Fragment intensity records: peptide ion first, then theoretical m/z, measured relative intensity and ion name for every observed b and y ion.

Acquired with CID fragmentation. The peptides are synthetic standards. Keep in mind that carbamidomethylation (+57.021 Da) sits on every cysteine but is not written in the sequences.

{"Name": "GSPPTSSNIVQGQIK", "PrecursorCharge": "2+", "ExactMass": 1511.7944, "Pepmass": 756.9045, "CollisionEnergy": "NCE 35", "peaks": [[242.114,1,"b(3)"],[260.197,1,"y(2)"],[339.166,1,"b(4)"],[388.255,1,"y(3)"],[393.248,1,"y(7)²⁺"],[440.214,1,"b(5)"],[445.277,2,"y(4)"],[493.785,1,"y(9)²⁺"],[527.246,1,"b(6)"],[537.301,1,"y(10)²⁺"],[573.336,2,"y(5)"],[587.825,1,"y(11)²⁺"],[614.278,1,"b(7)"],[636.351,1,"y(12)²⁺"],[672.404,2,"y(6)"],[684.878,100,"y(13)²⁺"],[728.321,1,"b(8)"],[728.394,1,"y(14)²⁺"],[785.488,1,"y(7)"],[841.405,1,"b(9)"],[899.531,1,"y(8)"],[940.473,1,"b(10)"],[986.563,1,"y(9)"],[1068.532,1,"b(11)"],[1073.595,1,"y(10)"],[1125.553,1,"b(12)"],[1174.643,1,"y(11)"],[1253.612,1,"b(13)"],[1271.695,2,"y(12)"],[1366.696,1,"b(14)"],[1368.748,1,"y(13)"]]}

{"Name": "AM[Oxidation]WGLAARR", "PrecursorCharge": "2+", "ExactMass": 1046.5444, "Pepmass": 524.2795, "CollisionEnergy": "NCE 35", "peaks": [[175.119,100,"y(1)"],[219.080,28,"b(2)"],[237.151,4,"y(4)²⁺"],[322.204,26,"y(6)²⁺"],[331.220,14,"y(2)"],[402.257,34,"y(3)"],[405.159,26,"b(3)"],[437.224,11,"b(8)²⁺"],[462.181,31,"b(4)"],[473.294,56,"y(4)"],[488.761,43,"y(8)²⁺"],[575.265,21,"b(5)"],[586.378,26,"y(5)"],[643.400,49,"y(6)"],[646.302,15,"b(6)"],[717.339,11,"b(7)"],[829.479,31,"y(7)"],[873.440,82,"b(8)"],[976.515,1,"y(8)"]]}

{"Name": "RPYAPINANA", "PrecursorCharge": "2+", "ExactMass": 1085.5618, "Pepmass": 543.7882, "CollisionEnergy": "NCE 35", "peaks": [[204.098,4,"y(2)"],[254.161,3,"b(2)"],[275.135,1,"y(3)"],[293.161,1,"b(5)²⁺"],[349.703,1,"b(6)²⁺"],[389.178,4,"y(4)"],[406.724,10,"b(7)²⁺"],[417.224,1,"b(3)"],[442.243,19,"b(8)²⁺"],[488.262,15,"b(4)"],[499.264,100,"b(9)²⁺"],[502.262,1,"y(5)"],[585.314,1,"b(5)"],[599.315,8,"y(6)"],[670.352,2,"y(7)"],[698.398,9,"b(6)"],[812.441,10,"b(7)"],[833.415,2,"y(8)"],[883.478,14,"b(8)"],[930.468,1,"y(9)"],[997.521,1,"b(9)"]]}